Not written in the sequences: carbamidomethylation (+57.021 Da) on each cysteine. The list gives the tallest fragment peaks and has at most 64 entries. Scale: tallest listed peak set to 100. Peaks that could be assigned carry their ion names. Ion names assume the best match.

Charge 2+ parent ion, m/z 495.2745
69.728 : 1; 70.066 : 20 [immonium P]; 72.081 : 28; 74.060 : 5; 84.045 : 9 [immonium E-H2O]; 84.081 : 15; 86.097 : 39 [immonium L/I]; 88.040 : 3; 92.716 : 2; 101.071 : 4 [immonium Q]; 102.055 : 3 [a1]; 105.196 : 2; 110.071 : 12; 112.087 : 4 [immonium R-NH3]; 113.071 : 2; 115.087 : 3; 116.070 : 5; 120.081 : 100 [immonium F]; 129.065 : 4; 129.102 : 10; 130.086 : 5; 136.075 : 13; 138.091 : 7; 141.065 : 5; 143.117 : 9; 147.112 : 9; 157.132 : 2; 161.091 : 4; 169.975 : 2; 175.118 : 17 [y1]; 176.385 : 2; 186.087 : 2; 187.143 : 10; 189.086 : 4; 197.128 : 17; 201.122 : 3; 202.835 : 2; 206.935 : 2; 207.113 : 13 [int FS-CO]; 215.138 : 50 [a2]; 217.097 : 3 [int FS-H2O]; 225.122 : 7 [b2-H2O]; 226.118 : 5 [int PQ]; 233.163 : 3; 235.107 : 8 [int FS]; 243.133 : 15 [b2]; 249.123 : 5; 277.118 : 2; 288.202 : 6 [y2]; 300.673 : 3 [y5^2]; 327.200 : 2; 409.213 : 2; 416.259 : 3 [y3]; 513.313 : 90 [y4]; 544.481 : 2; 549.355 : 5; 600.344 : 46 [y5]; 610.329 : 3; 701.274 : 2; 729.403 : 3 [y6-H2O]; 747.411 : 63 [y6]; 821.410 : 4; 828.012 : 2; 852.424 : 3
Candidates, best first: {"ELFSPQIR": "very high, 99%"}
Mods: none
Formula: C45H72N12O13
Error: +0.3 ppm
Explained intensity: 70%
Cleavages seen: 6 of 7
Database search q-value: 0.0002
Protein's organism: Flavobacterium johnsoniae

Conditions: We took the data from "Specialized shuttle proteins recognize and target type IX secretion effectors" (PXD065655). In terms of species, the sample is from Flavobacterium johnsoniae. Conditions of this sample: strain: CJ1827 (streptomycin-resistant derivative of ATCC 17061); material: cell lysate; medium: Casitone Yeast Extract (CYE); extract: anti-GFP co-immunoprecipitation after DSSO cross-linking. The protease here was trypsin. These spectra were measured on Q Exactive Plus. Processing: isotope clusters collapsed and converted to charge 1; other peaks left as measured.